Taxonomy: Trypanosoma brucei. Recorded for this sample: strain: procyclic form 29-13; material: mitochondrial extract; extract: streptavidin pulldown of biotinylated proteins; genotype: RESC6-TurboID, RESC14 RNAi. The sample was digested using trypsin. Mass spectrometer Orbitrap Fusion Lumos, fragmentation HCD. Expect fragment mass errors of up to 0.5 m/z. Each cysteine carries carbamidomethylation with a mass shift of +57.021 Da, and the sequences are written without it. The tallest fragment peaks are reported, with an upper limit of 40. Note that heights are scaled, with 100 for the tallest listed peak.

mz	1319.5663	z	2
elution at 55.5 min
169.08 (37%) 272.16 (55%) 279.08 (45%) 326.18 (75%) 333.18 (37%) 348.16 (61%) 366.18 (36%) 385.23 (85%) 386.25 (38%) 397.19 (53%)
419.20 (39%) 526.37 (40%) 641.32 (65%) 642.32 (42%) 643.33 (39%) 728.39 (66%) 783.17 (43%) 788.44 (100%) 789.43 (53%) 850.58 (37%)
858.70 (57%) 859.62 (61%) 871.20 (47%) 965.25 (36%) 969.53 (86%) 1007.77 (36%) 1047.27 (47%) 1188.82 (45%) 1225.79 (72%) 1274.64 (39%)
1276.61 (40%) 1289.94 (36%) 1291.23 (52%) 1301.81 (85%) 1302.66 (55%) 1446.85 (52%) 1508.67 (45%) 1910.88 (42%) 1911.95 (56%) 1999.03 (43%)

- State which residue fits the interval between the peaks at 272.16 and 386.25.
  The spacing comes out at 114.09. That corresponds to asparagine (N), residue mass 114.04.

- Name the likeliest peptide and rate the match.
    STHAEDSPSAFSSYSDWSYFNPR, probability 99%

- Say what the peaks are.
  272.16 is y2 | 326.18 is b3 | 386.25 is y3 | 397.19 is b4 | 526.37 is b5 | 641.32 is b6 | 728.39 is b7 | 969.53 is y7 | 1225.79 is y21 2+ | 1508.67 is y12 | 1910.88 is y16 | 1911.95 is y16 iso1

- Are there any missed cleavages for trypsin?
  No missed cleavages.

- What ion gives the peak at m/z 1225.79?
  The ion at m/z 1225.79 is y21 2+, corresponding to the last 21 residues (HAEDSPSAFSSYSDWSYFNPR), charge 2+.